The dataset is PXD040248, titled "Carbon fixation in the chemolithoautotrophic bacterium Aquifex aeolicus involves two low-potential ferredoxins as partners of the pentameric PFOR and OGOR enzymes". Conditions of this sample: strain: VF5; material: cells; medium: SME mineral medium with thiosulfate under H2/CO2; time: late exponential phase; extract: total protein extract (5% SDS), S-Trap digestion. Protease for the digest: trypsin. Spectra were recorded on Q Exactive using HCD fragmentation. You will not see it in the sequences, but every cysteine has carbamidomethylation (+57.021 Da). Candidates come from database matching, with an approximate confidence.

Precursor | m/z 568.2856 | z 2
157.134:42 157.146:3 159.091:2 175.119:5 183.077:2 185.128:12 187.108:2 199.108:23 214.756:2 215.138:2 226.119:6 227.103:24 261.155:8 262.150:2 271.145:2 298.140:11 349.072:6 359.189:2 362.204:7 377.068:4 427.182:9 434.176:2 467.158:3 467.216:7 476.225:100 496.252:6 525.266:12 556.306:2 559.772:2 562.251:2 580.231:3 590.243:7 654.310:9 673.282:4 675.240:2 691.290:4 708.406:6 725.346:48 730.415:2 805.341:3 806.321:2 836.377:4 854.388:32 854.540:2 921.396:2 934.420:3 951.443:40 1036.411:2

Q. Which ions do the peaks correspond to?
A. 261.155 y2 +NK | 362.204 y3 +T | 525.266 y4 +Y | 654.310 y5 +E | 725.346 y6 +A | 854.388 y7 +E | 951.443 y8 +P | 476.225 y8^2+ | 185.128 b2 +AI | 836.377 y7-H2O | 934.420 y8-NH3 | 467.216 y8-H2O^2+ | 157.134 a2 | 559.772 precursor-NH3^2+ | 199.108 internal PE-CO | 227.103 internal PE | 298.140 internal PEA | 427.182 internal PEAE | 590.243 internal PEAEY | 691.290 internal PEAEYT

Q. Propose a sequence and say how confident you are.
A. {"AIPEAEYTNK": "99%"}

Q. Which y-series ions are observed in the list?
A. y2, y3, y4, y5, y6, y7 and y8.